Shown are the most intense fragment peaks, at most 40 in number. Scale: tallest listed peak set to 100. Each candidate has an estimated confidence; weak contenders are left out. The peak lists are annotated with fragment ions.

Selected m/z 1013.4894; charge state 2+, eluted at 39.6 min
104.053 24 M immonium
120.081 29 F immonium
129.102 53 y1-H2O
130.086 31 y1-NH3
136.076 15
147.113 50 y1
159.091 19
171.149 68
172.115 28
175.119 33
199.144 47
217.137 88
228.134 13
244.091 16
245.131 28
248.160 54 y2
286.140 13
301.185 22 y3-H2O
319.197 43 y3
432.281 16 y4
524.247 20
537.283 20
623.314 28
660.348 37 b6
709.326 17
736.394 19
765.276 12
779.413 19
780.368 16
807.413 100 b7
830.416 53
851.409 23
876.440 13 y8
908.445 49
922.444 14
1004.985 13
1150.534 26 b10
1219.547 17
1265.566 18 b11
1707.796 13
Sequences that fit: {"RGEFGIFPMDDNNTLATK": "probable"}
Elemental formula: C88H136N24O29S; Error: +0.8 ppm; Explained intensity: 42%; Measured neutral mass: 2024.964 Da; Order not fixed by the main ion series: R1-I6, P8-D10, N12-T14

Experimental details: Sample: Prorocentrum donghaiense. Experimental condition: material: cells (field phytoplankton); setting: coastal sea, dinoflagellate bloom area; extract: tryptic peptides, high-pH reversed-phase fraction. enzyme=trypsin. Peptides were fragmented with HCD and the spectra were recorded on Q Exactive HF.